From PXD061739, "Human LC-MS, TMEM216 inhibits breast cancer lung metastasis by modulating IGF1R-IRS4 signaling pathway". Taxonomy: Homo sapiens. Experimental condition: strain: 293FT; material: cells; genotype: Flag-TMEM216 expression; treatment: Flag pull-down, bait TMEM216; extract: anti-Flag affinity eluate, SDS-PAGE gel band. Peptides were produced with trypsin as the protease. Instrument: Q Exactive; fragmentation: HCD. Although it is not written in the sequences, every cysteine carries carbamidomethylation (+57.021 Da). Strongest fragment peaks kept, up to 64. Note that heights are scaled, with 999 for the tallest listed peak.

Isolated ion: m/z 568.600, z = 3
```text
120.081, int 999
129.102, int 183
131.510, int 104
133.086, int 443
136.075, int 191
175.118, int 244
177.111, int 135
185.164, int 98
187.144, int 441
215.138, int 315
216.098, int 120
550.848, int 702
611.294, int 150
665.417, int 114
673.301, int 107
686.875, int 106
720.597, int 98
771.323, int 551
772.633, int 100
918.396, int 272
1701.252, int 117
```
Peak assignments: 175.118 y1+ +R, 611.294 y4+ +CLY, 771.323 y5+ +C, 918.396 y6+ +F, 215.138 b2+ +TL, 187.144 a2+, 216.098 internal SQ, 120.081 imm(F), 136.075 imm(Y)
Call: TLESQNLFCCLYR (prob. 90%)
Modified residues: only the fixed ones
Molecular formula: C73H114N20O23S2
Intensity explained: 59%
Backbone bonds with an ion: 5 of 12
Source protein: Protein VAC14 homolog (VAC14, Q08AM6)
Neutral mass: 1702.778 Da
Residues whose order the peaks leave open: T1-L2, E3-L7, C10-Y12